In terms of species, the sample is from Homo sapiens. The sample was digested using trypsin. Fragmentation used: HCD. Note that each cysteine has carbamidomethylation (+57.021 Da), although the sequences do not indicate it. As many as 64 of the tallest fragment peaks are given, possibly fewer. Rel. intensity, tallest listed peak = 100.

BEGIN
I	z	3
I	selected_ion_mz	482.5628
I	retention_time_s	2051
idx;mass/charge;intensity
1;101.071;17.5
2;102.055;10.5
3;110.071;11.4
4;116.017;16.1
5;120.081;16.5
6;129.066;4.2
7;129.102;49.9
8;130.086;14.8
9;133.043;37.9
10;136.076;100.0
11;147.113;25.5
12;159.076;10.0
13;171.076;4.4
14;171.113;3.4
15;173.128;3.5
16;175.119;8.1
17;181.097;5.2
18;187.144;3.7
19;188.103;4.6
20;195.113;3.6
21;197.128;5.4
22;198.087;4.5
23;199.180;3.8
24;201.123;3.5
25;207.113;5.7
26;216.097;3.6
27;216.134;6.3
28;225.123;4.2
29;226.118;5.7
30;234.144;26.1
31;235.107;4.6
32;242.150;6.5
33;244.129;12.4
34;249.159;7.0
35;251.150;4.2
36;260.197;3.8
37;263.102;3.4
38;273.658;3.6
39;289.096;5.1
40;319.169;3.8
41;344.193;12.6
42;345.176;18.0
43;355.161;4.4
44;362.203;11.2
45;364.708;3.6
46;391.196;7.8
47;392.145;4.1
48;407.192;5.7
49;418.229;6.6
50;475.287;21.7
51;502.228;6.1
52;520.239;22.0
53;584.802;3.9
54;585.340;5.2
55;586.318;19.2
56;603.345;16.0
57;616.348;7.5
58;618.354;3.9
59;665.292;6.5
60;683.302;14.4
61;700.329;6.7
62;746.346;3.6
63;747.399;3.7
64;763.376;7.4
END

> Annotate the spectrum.
101.071: immonium Q, 102.055: immonium E, 120.081: immonium F, 129.102: y1-H2O, 130.086: y1-NH3, 133.043: immonium C(cam), 136.076: immonium Y, 147.113: y1, 188.103: int QS-CO, 198.087: int QS-H2O, 216.097: int QS, 216.134: a2, 226.118: b2-H2O, 234.144: y2, 235.107: int DF-CO, 242.150: int QL, 244.129: b2, 263.102: int DF, 289.096: int CQ, 344.193: y3-H2O, 345.176: y3-NH3, 362.203: y3, 391.196: b3, 392.145: int DFE, 475.287: y4, 502.228: b4-H2O, 520.239: b4, 585.340: y5-H2O, 586.318: y5-NH3, 603.345: y5, 665.292: b5-H2O, 683.302: b5, 746.346: y6-NH3, 763.376: y6

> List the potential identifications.
KDFEYCQLQSK, 0.99